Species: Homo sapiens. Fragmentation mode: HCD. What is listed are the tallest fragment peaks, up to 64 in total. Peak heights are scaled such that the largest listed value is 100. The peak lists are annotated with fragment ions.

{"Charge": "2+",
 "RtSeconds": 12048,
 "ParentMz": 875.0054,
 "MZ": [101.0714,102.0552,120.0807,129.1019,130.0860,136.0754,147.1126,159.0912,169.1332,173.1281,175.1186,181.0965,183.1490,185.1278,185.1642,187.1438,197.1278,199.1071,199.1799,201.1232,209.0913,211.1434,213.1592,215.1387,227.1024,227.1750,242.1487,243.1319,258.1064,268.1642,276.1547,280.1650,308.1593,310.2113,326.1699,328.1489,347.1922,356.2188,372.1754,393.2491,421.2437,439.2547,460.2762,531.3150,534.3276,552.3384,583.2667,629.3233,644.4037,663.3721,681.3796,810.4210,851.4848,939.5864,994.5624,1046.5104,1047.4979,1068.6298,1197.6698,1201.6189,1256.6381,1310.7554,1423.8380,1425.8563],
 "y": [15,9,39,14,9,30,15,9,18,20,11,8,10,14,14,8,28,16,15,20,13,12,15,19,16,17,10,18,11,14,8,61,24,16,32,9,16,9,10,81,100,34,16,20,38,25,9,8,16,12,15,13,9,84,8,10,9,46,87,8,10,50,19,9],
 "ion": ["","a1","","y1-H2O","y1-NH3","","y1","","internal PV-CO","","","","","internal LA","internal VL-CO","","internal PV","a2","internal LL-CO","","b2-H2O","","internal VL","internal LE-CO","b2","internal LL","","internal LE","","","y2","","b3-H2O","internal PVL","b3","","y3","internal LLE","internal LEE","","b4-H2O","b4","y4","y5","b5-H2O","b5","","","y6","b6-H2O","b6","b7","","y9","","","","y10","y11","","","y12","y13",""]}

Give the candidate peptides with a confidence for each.
EPVLLEEPVVLALAEK (almost certain)

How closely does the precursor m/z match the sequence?
The m/z should be 875.0059 in theory, so the error is -0.5 ppm.